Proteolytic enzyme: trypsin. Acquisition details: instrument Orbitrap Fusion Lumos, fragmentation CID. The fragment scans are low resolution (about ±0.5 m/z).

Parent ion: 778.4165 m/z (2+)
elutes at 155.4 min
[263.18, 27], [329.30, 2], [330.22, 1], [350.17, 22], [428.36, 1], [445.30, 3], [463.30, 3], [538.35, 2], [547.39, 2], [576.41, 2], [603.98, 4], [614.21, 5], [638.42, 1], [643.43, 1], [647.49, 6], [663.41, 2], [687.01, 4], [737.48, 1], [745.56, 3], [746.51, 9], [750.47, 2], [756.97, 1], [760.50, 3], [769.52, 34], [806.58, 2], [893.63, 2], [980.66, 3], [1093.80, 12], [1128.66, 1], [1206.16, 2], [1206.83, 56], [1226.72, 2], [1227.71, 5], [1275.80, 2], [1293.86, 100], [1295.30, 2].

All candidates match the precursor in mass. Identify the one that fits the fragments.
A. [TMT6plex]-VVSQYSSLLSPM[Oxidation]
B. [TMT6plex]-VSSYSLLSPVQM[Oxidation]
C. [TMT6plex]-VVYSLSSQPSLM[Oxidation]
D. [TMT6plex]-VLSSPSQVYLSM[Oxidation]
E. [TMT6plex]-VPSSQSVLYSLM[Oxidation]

Candidate A, [TMT6plex]-VVSQYSSLLSPM[Oxidation].

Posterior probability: 99%
Explained peaks: 263.18 (y2); 329.30 (b1); 350.17 (y3); 445.30 (y4-H2O); 463.30 (y4); 576.41 (y5); 769.52 (p-H2O++); 806.58 (b5); 893.63 (b6); 980.66 (b7); 1093.80 (b8); 1206.83 (b9); 1227.71 (y11); 1275.80 (b10-H2O); 1293.86 (b10)